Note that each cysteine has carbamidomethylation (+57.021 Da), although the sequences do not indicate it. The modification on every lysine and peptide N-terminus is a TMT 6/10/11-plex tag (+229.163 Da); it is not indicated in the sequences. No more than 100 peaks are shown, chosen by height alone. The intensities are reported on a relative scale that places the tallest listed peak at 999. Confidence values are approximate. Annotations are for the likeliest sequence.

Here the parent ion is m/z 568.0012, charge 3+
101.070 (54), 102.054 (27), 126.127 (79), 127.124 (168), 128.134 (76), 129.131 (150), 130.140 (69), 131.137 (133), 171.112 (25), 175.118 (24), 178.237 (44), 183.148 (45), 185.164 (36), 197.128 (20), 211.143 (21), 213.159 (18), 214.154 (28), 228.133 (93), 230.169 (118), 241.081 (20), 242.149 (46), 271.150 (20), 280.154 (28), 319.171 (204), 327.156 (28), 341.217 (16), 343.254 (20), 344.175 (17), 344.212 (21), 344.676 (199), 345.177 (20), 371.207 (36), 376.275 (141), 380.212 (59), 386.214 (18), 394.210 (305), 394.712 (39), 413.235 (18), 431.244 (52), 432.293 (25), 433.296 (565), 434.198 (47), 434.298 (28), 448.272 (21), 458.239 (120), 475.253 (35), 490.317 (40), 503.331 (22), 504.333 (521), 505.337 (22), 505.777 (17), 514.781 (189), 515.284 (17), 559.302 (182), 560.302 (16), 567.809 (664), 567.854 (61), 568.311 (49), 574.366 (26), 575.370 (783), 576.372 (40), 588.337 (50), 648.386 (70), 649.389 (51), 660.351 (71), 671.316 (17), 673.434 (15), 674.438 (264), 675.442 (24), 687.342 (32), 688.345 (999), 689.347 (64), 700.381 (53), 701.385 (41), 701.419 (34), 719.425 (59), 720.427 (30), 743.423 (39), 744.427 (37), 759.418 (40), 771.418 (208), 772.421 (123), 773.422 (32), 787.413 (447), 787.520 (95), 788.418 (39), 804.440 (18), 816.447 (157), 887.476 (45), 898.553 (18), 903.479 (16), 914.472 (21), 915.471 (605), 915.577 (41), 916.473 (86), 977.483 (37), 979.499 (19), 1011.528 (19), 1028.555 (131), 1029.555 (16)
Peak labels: b5 = 688.345 | y4 = 575.370 | b7 = 915.471 | y2 = 433.296 | y3 = 504.333 | b6 = 787.413 | y5 = 674.438 | b4 = 559.302 | tag reporter = 127.124 | tag reporter = 129.131 | y1 = 376.275 | tag reporter = 131.137 | b8 = 1028.555 | whole tag = 230.169 | y6 = 787.520 | internal VQ = 228.133 | b7 13C = 916.473 | tag reporter = 126.127 | tag reporter = 128.134 | a5 = 660.351 | tag reporter = 130.140 | b5 13C = 689.347 | Q immonium = 101.070 | b3 = 431.244 | internal QL = 242.149 | a7 = 887.476 | y7 = 915.577 | y4 13C = 576.372 | a6 = 759.418 | b6 13C = 788.418 | internal LV-CO = 185.164 | y2 13C = 434.298 | internal QL-CO = 214.154 | E immonium = 102.054 | internal VA = 171.112 | y5 13C = 675.442 | y3 13C = 505.337 | b2 = 344.212 | b8-NH3 = 1011.528 | y7-NH3 = 898.553 | internal LV = 213.159 | b3-H2O = 413.235 | b5-NH3 = 671.316 | b4 13C = 560.302 | internal VQL = 341.217 | b8 13C = 1029.555
Candidate: GGSQEVQLVAAGK (99%)
Modifications: only the fixed ones
Precursor mass error: -0.5 ppm
Cleavages seen: 11 of 12
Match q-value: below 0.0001
Organism: Felis catus
Measured neutral mass: 1700.982 Da

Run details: Sample organism: Felis catus. Sample details: material: kidney cortex. The digestion used trypsin. Spectra were acquired on Orbitrap Fusion Lumos.